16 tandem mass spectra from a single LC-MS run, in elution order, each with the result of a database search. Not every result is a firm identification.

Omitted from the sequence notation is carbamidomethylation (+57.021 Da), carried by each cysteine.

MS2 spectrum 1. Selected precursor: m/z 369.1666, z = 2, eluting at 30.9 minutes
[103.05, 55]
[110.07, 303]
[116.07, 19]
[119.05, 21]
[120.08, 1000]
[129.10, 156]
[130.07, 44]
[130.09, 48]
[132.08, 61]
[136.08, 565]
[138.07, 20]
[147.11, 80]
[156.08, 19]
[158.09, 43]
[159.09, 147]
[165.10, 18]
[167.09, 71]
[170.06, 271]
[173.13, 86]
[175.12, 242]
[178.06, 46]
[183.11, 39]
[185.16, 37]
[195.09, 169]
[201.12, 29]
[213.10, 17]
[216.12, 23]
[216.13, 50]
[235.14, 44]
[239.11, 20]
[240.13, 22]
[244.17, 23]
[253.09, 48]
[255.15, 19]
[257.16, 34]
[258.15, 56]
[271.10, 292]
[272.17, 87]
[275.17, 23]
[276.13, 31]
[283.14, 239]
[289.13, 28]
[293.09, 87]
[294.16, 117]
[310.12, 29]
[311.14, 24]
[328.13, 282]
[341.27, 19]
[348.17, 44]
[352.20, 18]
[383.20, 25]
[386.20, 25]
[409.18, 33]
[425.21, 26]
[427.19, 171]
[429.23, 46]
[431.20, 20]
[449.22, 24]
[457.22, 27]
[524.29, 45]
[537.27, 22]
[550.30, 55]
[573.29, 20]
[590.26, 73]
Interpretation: unknown

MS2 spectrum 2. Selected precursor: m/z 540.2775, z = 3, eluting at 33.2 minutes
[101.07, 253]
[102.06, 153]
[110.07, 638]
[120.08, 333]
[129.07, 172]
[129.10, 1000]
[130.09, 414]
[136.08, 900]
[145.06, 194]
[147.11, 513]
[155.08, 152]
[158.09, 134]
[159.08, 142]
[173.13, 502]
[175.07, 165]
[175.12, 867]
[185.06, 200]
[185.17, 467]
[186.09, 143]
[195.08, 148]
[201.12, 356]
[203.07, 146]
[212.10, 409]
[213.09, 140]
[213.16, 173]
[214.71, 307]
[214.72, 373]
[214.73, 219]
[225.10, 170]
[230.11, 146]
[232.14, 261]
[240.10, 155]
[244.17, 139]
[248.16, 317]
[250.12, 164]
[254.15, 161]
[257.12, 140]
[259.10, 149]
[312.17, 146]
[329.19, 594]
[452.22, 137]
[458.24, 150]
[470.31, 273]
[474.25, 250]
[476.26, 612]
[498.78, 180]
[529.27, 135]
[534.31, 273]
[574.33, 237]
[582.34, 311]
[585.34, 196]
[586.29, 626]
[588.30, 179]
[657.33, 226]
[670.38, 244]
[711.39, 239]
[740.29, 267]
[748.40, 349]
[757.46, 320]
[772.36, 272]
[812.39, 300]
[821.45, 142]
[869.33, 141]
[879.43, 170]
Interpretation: KAGLSAGYVDAGAEPGR, 99%
Ion assignments:
mz,ion
136.08,Y immonium
175.12,y1
586.29,y6
329.19,y3
748.40,b8
772.36,y8
232.14,y2
657.33,y7
585.34,b7
102.06,E immonium
458.24,y4
312.17,y3-NH3
529.27,y5
158.09,y1-NH3

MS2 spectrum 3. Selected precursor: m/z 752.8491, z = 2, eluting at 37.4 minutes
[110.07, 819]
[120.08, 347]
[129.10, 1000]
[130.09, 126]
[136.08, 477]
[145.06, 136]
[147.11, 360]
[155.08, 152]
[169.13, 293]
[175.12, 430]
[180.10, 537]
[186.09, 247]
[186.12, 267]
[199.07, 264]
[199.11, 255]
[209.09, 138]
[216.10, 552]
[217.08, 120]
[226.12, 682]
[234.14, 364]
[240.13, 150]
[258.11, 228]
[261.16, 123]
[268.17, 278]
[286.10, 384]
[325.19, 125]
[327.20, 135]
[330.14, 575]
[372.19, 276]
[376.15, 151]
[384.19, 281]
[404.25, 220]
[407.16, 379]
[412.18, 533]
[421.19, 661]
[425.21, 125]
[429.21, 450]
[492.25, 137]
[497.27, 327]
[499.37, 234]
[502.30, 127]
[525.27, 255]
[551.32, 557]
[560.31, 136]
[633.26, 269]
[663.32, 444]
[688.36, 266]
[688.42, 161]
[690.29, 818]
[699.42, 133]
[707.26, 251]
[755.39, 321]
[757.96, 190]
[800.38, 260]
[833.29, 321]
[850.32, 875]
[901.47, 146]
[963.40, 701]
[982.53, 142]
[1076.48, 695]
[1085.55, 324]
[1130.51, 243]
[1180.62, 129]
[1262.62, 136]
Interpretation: no reliable match

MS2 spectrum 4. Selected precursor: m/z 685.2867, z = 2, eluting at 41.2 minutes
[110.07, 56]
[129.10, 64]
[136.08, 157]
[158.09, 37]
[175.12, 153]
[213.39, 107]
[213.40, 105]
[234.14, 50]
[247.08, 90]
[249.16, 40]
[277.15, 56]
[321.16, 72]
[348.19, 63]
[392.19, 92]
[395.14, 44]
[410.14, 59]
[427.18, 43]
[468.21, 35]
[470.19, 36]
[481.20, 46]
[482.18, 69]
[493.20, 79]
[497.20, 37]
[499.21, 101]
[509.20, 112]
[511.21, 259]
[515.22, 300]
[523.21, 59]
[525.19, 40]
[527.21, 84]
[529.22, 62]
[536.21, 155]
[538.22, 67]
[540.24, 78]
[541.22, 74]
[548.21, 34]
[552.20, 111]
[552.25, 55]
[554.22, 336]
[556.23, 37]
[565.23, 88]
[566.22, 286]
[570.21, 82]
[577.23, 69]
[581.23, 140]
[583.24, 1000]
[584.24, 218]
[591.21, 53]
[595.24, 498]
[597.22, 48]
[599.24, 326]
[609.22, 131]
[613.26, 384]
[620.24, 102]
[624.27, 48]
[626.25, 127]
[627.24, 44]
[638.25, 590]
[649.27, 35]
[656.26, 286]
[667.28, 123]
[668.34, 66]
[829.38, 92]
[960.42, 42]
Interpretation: unassigned

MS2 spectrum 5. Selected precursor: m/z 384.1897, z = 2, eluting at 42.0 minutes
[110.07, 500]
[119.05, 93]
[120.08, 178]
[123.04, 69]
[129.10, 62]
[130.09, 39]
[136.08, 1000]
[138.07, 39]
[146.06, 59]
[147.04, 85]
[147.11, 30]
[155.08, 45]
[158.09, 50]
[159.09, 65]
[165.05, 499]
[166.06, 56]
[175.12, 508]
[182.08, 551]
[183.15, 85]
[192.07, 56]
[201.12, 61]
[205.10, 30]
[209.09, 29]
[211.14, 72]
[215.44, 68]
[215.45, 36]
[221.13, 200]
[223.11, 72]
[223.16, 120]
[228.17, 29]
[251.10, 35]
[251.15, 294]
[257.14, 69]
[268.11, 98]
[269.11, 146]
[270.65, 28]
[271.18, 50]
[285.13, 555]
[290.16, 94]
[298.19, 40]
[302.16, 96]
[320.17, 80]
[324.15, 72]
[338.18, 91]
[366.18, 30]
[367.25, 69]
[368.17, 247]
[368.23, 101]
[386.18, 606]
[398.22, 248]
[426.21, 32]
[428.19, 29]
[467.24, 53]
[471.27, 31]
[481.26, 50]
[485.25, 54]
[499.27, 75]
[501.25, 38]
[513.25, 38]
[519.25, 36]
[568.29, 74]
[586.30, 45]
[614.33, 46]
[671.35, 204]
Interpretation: unknown

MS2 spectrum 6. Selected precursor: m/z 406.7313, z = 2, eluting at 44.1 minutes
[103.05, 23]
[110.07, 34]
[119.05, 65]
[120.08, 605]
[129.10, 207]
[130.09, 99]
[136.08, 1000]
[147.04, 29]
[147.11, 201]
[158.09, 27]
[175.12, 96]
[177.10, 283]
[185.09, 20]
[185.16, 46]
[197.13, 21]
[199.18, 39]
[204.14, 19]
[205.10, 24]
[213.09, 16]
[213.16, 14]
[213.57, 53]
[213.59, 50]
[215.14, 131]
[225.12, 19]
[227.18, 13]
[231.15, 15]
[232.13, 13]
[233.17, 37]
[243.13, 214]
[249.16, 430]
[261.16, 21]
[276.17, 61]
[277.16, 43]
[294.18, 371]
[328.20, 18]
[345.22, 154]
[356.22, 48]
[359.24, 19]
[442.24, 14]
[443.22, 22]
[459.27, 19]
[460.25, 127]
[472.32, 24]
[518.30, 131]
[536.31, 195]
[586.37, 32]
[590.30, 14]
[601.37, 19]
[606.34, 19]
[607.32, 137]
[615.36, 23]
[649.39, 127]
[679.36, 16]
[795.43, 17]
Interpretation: none found

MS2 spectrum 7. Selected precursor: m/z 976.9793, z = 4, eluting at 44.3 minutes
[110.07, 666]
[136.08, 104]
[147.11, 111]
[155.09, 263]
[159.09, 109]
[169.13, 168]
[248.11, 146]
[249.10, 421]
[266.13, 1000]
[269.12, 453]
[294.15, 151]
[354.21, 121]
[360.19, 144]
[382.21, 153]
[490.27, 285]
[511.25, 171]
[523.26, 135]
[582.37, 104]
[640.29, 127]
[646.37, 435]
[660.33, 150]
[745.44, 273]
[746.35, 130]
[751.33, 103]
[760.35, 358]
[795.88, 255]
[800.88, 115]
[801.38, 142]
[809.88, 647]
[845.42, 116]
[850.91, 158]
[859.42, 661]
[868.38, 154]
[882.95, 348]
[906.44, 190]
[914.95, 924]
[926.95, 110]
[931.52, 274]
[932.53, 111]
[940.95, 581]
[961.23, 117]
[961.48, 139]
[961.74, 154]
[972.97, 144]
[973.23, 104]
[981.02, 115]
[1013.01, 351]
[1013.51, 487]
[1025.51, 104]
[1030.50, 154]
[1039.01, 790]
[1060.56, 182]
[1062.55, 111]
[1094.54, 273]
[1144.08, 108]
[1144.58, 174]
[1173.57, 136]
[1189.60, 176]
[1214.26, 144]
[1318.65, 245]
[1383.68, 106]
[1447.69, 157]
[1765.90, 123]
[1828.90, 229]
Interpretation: HQGTVTEDKNNASHVVYPVPGNLEEEEWVRPVM(+15.99)K, 99%
Ion assignments:
mz,ion
266.13,b2
914.95,y15++
1039.01,b19++
110.07,H immonium
859.42,b16++
809.88,b15++
940.95,b17++
1013.51,y17++ isotope
269.12,PGN internal
646.37,y5
249.10,b2-NH3
760.35,b14++
1013.01,y17++
882.95,y15-CH4SO++
490.27,y4
931.52,y7
1094.54,y18++
745.44,y6
1318.65,y10
1828.90,y15
906.44,y15-NH3++
1060.56,y8
1189.60,y9
1144.58,y19++ isotope
511.25,PGNLE internal
850.91,b16-NH3++
1447.69,y11
868.38,b8
1030.50,b19-NH3++
382.21,PGNL internal
294.15,y2
248.11,b2-H2O
360.19,VYP internal
801.38,b15-NH3++
523.26,b5
640.29,PGNLEE internal
800.88,b15-H2O++
981.02,y17-CH4SO++
147.11,y1
159.09,W immonium
1144.08,y19++
136.08,Y immonium
582.37,y5-CH4SO

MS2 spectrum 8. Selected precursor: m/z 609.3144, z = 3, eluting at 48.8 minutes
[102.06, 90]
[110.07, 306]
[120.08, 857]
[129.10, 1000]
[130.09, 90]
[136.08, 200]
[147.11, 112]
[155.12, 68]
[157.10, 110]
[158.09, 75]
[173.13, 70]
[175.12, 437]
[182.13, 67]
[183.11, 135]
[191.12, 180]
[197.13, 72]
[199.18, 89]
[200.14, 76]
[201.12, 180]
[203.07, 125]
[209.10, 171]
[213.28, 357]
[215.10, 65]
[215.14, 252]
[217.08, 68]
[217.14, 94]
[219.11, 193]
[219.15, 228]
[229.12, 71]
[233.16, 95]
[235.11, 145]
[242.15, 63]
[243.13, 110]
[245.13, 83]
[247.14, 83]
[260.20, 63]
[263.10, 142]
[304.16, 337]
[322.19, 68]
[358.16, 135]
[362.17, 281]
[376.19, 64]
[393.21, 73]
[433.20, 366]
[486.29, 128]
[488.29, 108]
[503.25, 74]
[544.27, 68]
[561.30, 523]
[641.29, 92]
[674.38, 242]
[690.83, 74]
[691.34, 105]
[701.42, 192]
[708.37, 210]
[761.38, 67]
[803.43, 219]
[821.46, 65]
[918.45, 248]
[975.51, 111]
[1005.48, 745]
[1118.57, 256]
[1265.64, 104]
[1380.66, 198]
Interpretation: FVVNDTLFSELVEASR, 70%; else none of these, 30%
Ion assignments:
mz,ion
120.08,F immonium
561.30,y5
175.12,y1
674.38,y6
219.15,a2
803.43,y7
1265.64,b11
102.06,E immonium
247.14,b2
158.09,y1-NH3
393.21,y7-H2O++
544.27,y5-NH3

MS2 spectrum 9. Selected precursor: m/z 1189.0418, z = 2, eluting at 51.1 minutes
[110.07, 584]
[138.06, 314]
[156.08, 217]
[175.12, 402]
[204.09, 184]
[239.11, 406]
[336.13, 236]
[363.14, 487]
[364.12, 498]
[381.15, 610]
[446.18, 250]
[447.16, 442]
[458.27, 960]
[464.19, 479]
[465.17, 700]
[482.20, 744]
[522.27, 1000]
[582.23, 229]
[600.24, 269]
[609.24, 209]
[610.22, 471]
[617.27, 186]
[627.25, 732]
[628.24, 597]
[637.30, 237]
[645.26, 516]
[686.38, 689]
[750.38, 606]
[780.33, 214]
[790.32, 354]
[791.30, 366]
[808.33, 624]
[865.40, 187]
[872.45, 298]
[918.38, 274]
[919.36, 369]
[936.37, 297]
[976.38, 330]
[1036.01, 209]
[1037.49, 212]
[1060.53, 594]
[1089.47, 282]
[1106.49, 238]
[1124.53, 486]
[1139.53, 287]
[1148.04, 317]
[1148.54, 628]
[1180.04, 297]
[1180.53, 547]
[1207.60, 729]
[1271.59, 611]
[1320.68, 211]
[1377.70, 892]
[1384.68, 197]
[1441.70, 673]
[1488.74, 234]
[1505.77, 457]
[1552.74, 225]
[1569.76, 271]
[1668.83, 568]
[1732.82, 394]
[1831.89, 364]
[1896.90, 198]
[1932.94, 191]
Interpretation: QDHTYYQGLFSTADLDSM(+15.99)LR, 99%
Ion assignments:
mz,ion
522.27,y4
458.27,y4-CH4SO
1377.70,y13-CH4SO
482.20,b4
627.25,b5-H2O
1207.60,y11-CH4SO
465.17,b4-NH3
686.38,y6-CH4SO
1441.70,y13
808.33,b6
1271.59,y11
381.15,b3
750.38,y6
628.24,b5-NH3
1060.53,y10-CH4SO
110.07,H immonium
1668.83,y15-CH4SO
1180.53,prec-NH3++
645.26,b5
364.12,b3-NH3
363.14,b3-H2O
1124.53,y10
464.19,b4-H2O
1505.77,y14-CH4SO
239.11,HT internal
175.12,y1
1732.82,y15
919.36,b7-NH3
791.30,b6-NH3
1831.89,y16-CH4SO
790.32,b6-H2O
976.38,b8-NH3
872.45,y8-CH4SO
1180.04,prec-H2O++
1089.47,b9-NH3
918.38,b7-H2O
1569.76,y14
1106.49,b9
637.30,y5
1552.74,y14-NH3
780.33,a6
1037.49,y9
1320.68,y12-CH4SO
1384.68,y12
1932.94,y17-CH4SO
865.40,y7
617.27,a5

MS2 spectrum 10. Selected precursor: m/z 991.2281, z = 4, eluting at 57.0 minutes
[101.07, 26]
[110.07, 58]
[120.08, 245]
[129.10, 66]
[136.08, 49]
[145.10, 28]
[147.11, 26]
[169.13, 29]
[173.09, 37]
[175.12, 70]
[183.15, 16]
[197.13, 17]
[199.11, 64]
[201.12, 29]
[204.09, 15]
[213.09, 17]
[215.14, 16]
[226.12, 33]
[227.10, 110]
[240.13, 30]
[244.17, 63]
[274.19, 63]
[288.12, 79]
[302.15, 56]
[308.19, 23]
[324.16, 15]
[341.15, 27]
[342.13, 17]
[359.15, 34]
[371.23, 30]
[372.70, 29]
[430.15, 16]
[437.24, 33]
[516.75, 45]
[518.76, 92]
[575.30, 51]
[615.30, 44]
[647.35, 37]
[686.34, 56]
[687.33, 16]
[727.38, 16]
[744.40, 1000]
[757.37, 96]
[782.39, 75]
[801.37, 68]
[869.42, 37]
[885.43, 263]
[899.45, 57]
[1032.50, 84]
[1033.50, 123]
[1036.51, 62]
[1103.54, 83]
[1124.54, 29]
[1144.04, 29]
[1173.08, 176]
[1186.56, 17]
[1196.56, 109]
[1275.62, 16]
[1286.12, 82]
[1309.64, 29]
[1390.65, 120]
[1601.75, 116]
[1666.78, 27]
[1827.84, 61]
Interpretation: no confident match
Seems to contain ions of: KEIEDAAQFATADPEPPLEELGYHIYSSDPPFEVR, 4+, precursor 990.98. Ions: y1 175.12, y2 274.19, b3 371.23, b5 615.30, y5 647.35, b6 686.34, y6 744.40, b7 757.37, b8 885.43, b9 1032.50, y9 1033.50, b10 1103.54, y10 1196.56, b12 1275.62, y11 1309.64, b13 1390.65, y14 1666.78

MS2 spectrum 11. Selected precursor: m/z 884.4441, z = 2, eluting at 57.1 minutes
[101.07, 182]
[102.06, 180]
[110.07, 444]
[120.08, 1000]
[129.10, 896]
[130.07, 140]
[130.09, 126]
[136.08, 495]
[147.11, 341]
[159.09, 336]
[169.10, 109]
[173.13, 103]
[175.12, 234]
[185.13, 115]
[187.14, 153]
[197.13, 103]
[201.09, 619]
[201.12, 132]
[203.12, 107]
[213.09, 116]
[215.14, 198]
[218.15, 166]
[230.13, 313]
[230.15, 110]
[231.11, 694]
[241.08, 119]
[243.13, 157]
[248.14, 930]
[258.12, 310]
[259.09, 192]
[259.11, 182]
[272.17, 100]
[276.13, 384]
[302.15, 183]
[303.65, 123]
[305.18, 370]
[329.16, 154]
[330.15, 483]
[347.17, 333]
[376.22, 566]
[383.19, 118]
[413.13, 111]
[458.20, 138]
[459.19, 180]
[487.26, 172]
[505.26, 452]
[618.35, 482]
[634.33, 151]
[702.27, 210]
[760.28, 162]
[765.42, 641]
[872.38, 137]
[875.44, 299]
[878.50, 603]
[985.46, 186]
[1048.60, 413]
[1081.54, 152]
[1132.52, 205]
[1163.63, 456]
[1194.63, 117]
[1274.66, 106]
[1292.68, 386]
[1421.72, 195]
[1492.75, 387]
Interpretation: none found

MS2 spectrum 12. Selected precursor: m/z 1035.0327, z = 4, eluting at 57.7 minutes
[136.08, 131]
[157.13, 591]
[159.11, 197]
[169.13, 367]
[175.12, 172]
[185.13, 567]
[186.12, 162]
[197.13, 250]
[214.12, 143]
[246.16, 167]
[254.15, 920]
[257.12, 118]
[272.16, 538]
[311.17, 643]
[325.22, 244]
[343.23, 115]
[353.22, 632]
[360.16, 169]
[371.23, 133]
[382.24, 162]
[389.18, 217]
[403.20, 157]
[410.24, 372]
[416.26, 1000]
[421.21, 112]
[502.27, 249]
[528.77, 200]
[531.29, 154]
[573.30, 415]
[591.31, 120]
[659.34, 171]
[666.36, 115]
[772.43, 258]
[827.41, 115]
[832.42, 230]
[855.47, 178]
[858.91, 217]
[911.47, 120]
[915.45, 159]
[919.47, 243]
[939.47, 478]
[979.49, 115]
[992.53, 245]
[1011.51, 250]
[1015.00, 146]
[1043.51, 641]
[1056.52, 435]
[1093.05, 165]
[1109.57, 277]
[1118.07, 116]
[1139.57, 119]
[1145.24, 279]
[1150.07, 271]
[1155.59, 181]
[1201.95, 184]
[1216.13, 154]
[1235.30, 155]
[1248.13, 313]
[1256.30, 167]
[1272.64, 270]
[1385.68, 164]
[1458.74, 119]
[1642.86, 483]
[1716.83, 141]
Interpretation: ALSVYGLPIRWEAGEPVNVGAQLTTETEVHM(+15.99)LQDGIAR, 99%
Ion assignments:
mz,ion
416.26,y4
254.15,b3-H2O
311.17,PVN internal
1043.51,y19++
353.22,b4-H2O
157.13,a2
185.13,b2
272.16,b3
1642.86,b15
1056.52,y9
573.30,b6-H2O
410.24,PVNV internal
169.13,PV-CO internal
1248.13,y23++
1145.24,y31+++
1150.07,y21++
772.43,y7
197.13,PV internal
1011.51,y19-CH4SO++
992.53,y9-CH4SO
919.47,y8
832.42,y23+++
858.91,y15++
528.77,y9++
1201.95,y33+++
1155.59,y10
855.47,y8-CH4SO
175.12,y1
659.34,y6
1256.30,y34+++
246.16,y2
1093.05,y20++
1385.68,y12
186.12,VN-CO internal
915.45,y16++
531.29,y5
1216.13,y23-CH4SO++
1015.00,y18++
214.12,VN internal
1716.83,y15
371.23,b4
136.08,Y immonium
911.47,b17-NH3++
591.31,b6
257.12,GAQ internal
1118.07,y21-CH4SO++
979.49,y17++
343.23,a4

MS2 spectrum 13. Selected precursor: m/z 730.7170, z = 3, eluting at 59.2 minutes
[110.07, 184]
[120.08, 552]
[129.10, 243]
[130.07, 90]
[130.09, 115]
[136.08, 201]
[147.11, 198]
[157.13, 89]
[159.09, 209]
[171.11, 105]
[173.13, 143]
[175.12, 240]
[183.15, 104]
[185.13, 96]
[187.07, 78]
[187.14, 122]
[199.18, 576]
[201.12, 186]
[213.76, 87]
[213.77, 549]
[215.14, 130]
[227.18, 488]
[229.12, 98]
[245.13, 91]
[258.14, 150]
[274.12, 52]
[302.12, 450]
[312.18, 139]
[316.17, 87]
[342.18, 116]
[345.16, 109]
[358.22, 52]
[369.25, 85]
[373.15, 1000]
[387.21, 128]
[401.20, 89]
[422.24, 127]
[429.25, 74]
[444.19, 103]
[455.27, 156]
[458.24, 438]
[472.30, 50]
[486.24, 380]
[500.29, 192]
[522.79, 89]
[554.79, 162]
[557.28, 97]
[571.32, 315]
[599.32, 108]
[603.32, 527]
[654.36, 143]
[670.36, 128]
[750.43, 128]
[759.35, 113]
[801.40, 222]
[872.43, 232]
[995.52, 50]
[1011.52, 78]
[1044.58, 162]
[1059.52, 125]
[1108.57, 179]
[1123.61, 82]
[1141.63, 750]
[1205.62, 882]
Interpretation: ILMAAPGM(+15.99)AIPPFIM(+15.99)NTLEK, 99%
Ion assignments:
mz,ion
373.15,APGM(+15.99) internal
1205.62,y10
1141.63,y10-CH4SO
199.18,a2
120.08,F immonium
603.32,y10++
227.18,b2
302.12,PGM(+15.99) internal
486.24,PGM(+15.99)AI internal
571.32,y10-CH4SO++
129.10,y1-H2O
872.43,b9
801.40,b8
147.11,y1
500.29,b5
1108.57,y9
554.79,y9++
1044.58,y9-CH4SO
455.27,IPPF internal
258.14,y2-H2O
654.36,b7
387.21,LMAA internal
342.18,PPF internal
130.09,y1-NH3
522.79,y9-CH4SO++
316.17,LMA internal
1011.52,y8
429.25,b4
274.12,MAA internal
358.22,b3
472.30,a5

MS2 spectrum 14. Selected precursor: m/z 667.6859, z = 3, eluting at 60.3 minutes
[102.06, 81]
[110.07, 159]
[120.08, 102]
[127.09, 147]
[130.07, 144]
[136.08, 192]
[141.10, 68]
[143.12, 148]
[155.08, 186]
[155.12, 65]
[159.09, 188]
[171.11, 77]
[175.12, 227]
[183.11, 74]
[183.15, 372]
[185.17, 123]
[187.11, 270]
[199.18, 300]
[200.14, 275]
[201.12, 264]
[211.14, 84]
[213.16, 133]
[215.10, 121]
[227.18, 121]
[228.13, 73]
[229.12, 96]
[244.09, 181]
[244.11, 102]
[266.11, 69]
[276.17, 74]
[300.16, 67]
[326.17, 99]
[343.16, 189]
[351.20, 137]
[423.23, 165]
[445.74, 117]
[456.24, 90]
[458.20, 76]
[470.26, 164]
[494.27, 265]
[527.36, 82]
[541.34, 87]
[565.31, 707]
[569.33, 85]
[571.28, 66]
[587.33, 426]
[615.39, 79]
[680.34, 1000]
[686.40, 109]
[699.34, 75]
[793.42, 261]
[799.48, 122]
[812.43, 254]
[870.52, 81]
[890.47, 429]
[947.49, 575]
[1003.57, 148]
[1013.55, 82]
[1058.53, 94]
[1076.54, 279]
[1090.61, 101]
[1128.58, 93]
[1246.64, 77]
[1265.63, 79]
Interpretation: unidentified

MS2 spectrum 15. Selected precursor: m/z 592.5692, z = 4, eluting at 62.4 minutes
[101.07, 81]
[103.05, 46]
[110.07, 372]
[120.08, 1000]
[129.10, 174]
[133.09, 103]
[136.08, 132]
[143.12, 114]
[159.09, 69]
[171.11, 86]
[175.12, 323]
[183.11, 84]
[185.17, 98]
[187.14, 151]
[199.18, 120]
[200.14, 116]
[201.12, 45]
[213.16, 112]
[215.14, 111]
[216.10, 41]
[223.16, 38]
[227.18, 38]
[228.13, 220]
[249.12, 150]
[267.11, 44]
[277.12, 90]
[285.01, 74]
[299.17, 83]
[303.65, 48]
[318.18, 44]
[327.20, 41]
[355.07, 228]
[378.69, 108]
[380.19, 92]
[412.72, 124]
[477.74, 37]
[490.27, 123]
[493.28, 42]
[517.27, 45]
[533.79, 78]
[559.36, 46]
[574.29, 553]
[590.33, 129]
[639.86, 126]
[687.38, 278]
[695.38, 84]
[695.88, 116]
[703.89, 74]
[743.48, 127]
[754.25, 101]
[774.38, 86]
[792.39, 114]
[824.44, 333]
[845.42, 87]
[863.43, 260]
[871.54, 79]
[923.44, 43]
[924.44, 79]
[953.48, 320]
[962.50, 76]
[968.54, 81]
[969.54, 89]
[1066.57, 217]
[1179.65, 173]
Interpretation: unidentified

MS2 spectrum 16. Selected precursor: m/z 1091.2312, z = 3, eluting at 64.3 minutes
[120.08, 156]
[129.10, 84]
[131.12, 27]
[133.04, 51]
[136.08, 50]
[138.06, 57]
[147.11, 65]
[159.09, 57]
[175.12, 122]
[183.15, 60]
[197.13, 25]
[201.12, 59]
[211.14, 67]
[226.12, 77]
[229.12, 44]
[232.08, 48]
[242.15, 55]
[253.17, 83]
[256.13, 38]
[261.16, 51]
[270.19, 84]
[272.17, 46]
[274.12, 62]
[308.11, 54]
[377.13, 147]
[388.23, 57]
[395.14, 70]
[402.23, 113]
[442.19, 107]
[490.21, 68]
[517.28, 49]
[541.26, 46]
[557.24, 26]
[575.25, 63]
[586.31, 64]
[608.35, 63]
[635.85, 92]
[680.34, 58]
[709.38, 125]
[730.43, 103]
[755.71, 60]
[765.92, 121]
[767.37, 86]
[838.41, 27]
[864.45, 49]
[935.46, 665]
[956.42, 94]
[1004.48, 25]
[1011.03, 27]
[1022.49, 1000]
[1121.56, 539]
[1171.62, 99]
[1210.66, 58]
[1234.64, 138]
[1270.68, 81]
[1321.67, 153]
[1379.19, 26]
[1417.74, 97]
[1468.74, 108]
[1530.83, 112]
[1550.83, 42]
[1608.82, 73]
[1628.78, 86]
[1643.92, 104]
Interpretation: LRPLSYPQTDVFLICFSLVSPASYENVR, 99%
Ion assignments:
mz,ion
1022.49,y9
935.46,y8
1121.56,y10
120.08,F immonium
1321.67,y12
377.13,CFS-H2O internal
1234.64,y11
709.38,b12++
175.12,y1
765.92,b13++
1530.83,b13
1468.74,y13
442.19,PQTD internal
1643.92,b14
730.43,b6
1171.62,b10
1417.74,b12
635.85,b11++
767.37,y6
1628.78,y14
270.19,b2
253.17,b2-NH3
1270.68,b11
226.12,PQ internal
395.14,CFS internal
211.14,PL internal
586.31,b10++
274.12,IC internal
183.15,PL-CO internal
201.12,LS internal
680.34,y5
388.23,y3
308.11,CF internal
133.04,C(cam) immonium
261.16,FL internal
136.08,Y immonium
517.28,y4
541.26,PQTDV internal
256.13,SPA internal
838.41,y7
1011.03,b17-NH3++
1004.48,y9-H2O

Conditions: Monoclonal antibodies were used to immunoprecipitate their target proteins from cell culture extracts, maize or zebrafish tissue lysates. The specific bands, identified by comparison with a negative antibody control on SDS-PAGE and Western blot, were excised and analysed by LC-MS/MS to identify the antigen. Experimental condition: material: SDS-PAGE gel band of immunoprecipitate; treatment: immunoprecipitation with monoclonal antibody; extract: antibody pull-down, in-gel digest. Peptides were generated by digestion with trypsin. Fragmentation technique: HCD.